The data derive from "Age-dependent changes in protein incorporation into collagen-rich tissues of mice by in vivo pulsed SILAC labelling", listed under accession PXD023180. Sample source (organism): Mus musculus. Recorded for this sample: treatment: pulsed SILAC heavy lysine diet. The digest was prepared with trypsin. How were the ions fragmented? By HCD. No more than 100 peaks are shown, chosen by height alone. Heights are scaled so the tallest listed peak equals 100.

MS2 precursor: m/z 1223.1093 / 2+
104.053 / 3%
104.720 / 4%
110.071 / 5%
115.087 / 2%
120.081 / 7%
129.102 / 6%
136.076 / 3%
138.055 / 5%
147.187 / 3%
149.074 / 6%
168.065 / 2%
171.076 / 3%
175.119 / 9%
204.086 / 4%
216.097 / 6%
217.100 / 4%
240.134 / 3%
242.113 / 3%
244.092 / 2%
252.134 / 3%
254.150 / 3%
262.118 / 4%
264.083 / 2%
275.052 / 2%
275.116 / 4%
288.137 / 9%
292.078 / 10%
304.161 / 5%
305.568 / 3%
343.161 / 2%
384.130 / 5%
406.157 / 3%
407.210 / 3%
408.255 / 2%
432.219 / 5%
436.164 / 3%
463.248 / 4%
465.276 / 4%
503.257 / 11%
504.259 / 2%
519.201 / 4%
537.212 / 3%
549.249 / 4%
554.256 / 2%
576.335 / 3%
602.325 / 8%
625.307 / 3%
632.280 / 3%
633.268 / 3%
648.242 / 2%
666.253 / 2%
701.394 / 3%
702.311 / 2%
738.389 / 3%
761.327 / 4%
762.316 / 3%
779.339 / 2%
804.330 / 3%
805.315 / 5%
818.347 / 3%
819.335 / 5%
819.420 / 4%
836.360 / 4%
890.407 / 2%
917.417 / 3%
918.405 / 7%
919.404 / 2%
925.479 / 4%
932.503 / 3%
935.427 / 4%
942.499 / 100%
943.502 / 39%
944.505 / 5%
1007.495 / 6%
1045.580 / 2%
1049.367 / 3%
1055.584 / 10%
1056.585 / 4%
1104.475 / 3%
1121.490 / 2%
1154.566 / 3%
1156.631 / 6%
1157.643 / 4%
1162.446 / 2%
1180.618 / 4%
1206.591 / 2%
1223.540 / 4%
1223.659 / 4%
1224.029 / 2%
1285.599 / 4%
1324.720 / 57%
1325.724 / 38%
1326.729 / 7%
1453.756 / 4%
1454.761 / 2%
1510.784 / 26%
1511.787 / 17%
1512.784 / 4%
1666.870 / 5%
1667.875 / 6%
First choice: ICAFNTEGVGEPATIPGSVVAQER
ID confidence: confident
Not ruled out: none
Modified residues: none | Formula: C105H169N29O36S | Theoretical neutral mass: 2444.2006 Da | Matched intensity: 72% | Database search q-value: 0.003 | Measured neutral mass: 2444.204 Da
Explained peaks:
y1 +R	175.119
y2 +E	304.161
y3 +Q	432.219
y4 +A	503.257
y5 +V	602.325
y6 +V	701.394
y9 +PGS	942.499
y10 +I	1055.584
y11 +T	1156.631
y13 +PA	1324.720
y14 +E	1453.756
y15 +G	1510.784
y17 +GV	1666.870
b3 +ICA	288.137
b5 +FN	549.249
b7 +TE	779.339
b8 +G	836.360
b9 +V	935.427
b11 +GE	1121.490
y9-NH3	925.479
b6-H2O	632.280
b6-NH3	633.268
b7-H2O	761.327
b7-NH3	762.316
b8-H2O	818.347
b8-NH3	819.335
b9-H2O	917.417
b9-NH3	918.405
b11-NH3	1104.475
internal-NT	216.097
internal-PGS	242.113
internal-FN	262.118
internal-EGVG	343.161
internal-CAFN	436.164
Imm-F	120.081
y4 M+1	504.259
b9-NH3 M+1	919.404
y9 M+1	943.502
y9 M+2	944.505
y10 M+1	1056.585
y11 M+1	1157.643
y13 M+1	1325.724
y13 M+2	1326.729
y14 M+1	1454.761
y15 M+1	1511.787
y15 M+2	1512.784
y17 M+1	1667.875